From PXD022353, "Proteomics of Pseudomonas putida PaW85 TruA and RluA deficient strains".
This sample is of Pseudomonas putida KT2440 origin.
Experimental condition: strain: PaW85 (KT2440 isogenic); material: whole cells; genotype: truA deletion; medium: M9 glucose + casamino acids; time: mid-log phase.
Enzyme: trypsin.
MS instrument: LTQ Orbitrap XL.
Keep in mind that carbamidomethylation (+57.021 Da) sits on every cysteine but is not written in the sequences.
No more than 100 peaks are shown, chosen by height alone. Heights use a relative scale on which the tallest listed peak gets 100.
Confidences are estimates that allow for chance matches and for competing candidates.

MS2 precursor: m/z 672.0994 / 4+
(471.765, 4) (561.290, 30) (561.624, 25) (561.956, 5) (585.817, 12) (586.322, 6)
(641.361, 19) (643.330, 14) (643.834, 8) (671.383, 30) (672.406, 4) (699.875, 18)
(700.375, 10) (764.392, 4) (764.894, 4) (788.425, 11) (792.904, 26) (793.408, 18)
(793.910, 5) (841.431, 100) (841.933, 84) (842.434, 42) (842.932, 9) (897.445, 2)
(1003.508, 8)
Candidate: KAIQEAFSQPGELDIDRVNAQQAR at M+1
Posterior probability: 85%
Competing matches: KAIQEAFSEPGELDIDRVNAQQAR - 5%
Intensity explained: 93%; Bond coverage: 9 of 23; Residues whose order the peaks leave open: K1-A6, S8-Q9, I15-D16, R17-R24
What each peak is (top candidate): y8++ 471.765 | y10++ 585.817 | y11++ 643.330 | y12++ 699.875 | y13++ 764.392 | y14++ 792.904 | y15++ 841.431 | y15+++ 561.290 | b6+ 641.361 | b7+ 788.425 | b9+ 1003.508 | y15+++ isotope 561.624 | y15+++ 2nd isotope 561.956 | y10++ isotope 586.322 | y11++ isotope 643.834 | y12++ isotope 700.375 | y13++ isotope 764.894 | y14++ isotope 793.408 | y14++ 2nd isotope 793.910 | y15++ isotope 841.933 | y15++ 2nd isotope 842.434 | y15++ 3rd isotope 842.932